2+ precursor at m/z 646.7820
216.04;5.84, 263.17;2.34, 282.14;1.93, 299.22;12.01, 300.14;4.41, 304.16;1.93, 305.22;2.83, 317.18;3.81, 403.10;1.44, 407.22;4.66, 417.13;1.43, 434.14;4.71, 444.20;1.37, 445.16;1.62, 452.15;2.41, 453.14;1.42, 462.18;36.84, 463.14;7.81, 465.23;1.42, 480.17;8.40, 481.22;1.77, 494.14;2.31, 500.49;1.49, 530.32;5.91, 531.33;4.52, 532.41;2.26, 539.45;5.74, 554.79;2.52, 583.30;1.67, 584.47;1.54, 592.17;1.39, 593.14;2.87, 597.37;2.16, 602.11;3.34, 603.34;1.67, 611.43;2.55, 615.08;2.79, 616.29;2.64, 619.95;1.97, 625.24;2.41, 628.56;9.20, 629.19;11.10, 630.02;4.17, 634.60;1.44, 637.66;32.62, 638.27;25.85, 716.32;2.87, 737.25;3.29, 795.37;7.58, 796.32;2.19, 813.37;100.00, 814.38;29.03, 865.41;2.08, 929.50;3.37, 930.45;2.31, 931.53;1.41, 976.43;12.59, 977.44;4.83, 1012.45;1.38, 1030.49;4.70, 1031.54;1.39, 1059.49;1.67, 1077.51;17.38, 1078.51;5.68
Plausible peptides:
#1 SQTYPGGTHTPM(+15.99), 99%
Precursor mass error: -0.7 ppm
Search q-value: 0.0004
Source protein: Uncharacterized sulfatase YdeN (ydeN, P77318)
Location: 365-376
Measured neutral mass: 1291.549 Da
Peaks accounted for: b2 216.04, y2 263.17, b3-H2O 299.22, b3 317.18, y8²⁺ 407.22, a4 452.15, b4-H2O 462.18, b4 480.17, b4 isotope 481.22, precursor-H2O²⁺ 637.66, y7 716.32, y8-H2O 795.37, y8-H2O isotope 796.32, y8 813.37, y8 isotope 814.38, b9 929.50, b9 isotope 930.45, y9 976.43, y9 isotope 977.44, b10 1030.49, b10 isotope 1031.54, y10 1077.51, y10 isotope 1078.51

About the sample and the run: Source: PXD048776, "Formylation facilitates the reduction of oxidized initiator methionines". Sample source (organism): Escherichia coli. Sample details: method: C18 nanoLC, Orbitrap Fusion Lumos, positive mode, DDA CID. The digesting enzyme was trypsin. Peptide fragmentation: CID. Fragment masses are of low resolution, good to about 0.5 m/z.